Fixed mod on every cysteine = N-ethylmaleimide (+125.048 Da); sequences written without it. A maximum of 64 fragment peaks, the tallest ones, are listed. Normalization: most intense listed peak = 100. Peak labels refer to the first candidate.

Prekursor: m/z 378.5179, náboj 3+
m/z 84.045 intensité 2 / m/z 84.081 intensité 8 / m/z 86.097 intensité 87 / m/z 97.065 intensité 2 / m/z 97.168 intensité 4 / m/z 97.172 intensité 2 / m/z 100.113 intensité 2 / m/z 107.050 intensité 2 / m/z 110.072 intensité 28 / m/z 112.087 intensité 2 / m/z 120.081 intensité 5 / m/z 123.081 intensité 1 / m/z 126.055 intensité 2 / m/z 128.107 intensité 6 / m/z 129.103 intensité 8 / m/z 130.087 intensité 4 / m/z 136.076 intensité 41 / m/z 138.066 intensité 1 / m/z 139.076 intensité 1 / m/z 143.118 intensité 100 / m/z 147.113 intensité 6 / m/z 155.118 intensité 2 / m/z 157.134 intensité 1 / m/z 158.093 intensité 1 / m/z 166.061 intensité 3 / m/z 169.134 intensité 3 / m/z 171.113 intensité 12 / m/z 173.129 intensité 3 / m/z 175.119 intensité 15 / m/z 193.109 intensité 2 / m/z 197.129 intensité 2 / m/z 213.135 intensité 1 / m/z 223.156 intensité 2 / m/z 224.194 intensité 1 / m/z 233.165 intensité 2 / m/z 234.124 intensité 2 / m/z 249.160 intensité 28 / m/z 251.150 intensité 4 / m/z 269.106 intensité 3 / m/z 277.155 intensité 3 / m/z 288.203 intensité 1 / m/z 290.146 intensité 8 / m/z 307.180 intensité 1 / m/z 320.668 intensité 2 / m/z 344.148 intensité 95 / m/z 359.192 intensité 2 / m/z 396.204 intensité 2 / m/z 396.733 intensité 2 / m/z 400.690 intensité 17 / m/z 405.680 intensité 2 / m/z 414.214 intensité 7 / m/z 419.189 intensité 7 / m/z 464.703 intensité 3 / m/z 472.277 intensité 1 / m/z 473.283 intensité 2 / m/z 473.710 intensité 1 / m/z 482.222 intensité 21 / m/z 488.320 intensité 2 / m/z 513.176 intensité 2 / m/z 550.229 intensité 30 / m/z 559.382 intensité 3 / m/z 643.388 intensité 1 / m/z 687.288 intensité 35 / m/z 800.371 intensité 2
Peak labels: a2 143.118; y5++ 344.148; immonium L/I 86.097; immonium Y 136.076; y5 687.288; y4 550.229; immonium H 110.072; internal-LY-CO 249.160; y7++ 482.222; y6++ 400.690; y1 175.119; b2 171.113; y2 290.146; y3 419.189; internal-YIH 414.214; internal-IH 251.150; internal-LY 277.155; internal-HM 269.106; y6 800.371; internal-IH-CO 223.156; immonium R-NH3 112.087; immonium E-H2O 84.045; internal-HMED 513.176; y7-NH3++ 473.710; y1-NH3 158.093
Plausible peptides:
* GLYIHMEDR	near certain, 99%
Modified residues: none
Calculated mass: 1132.5335 Da
Matched intensity: 85%
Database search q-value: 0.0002
Taxon: Drosophila melanogaster
Order taken from the database: G1-L2

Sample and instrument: Taxonomy: Drosophila melanogaster. The sample: strain: S2R+; material: cells; genotype: control knockdown (lacZ dsRNA). The peptides come from proteins digested with trypsin. Setup: Q Exactive Plus, HCD.